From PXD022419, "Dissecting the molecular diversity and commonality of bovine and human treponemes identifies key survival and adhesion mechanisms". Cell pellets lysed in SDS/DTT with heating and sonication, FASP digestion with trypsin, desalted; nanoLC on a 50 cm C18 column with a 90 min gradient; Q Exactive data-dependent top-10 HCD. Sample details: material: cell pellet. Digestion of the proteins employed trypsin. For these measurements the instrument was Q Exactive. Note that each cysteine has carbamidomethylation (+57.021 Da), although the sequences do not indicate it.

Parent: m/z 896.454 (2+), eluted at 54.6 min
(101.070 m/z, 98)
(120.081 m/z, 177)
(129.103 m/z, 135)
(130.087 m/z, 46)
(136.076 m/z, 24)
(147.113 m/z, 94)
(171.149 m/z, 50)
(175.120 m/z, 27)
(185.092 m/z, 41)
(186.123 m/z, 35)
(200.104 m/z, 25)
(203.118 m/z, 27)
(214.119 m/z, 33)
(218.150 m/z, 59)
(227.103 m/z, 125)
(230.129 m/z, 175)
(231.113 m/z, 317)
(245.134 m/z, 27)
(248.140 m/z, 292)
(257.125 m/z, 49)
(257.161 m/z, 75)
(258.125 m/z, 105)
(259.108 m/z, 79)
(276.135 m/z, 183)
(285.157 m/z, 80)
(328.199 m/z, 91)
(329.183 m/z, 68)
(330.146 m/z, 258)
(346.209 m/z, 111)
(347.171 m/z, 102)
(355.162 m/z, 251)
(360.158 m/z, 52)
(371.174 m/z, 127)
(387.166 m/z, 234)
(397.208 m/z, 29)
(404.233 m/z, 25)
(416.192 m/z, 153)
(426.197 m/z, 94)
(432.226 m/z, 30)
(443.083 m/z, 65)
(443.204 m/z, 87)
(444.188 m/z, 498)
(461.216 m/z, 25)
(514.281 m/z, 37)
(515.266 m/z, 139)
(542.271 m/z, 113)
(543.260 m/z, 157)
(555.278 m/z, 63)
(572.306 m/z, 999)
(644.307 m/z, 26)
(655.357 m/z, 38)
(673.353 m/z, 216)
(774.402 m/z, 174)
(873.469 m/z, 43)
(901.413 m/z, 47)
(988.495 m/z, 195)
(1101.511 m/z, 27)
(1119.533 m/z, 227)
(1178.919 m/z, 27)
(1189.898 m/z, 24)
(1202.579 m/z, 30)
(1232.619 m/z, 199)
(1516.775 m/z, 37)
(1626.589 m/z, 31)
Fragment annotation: 572.31 [y_5]; 444.19 [b_5-NH3]; 248.14 [a_2]; 330.15 [b_3-NH3]; 355.16 [PEQ internal]; 387.17 [b_4-NH3]; 1232.62 [y_11]; 988.50 [y_9]; 276.14 [b_2]; 120.08 [imm(F)]; 774.40 [y_7]; 543.26 [b_6-NH3]; 129.10 [y_1-H2O]; 227.10 [PE internal]; 542.27 [b_6-H2O]; 346.21 [y_3]; 258.13 [b_2-H2O]; 347.17 [b_3]; 101.07 [a_1]; 147.11 [y_1]; 426.20 [PEQA internal]; 328.20 [y_3-H2O]; 443.20 [b_5-H2O]; 285.16 [AGGV internal]; 259.11 [b_2-NH3]; 329.18 [y_3-NH3]; 555.28 [y_5-NH3]; 218.15 [y_2]; 360.16 [IMD internal]; 130.09 [y_1-NH3]; 873.47 [y_8]; 655.36 [b_7-H2O]; 1516.78 [y_15]; 214.12 [GGV internal]; 1202.58 [b_12-H2O]; 245.13 [IM internal]; 200.10 [QA internal]; 461.22 [b_5]
Leading candidate: QFAGGVIMDVTTPEQAK
Reliability: confident
PTMs: none; Chemical formula: C78H126N20O26S; Monoisotopic mass: 1790.8873 Da; Share of listed intensity explained: 73%; Bond coverage: 11 of 16; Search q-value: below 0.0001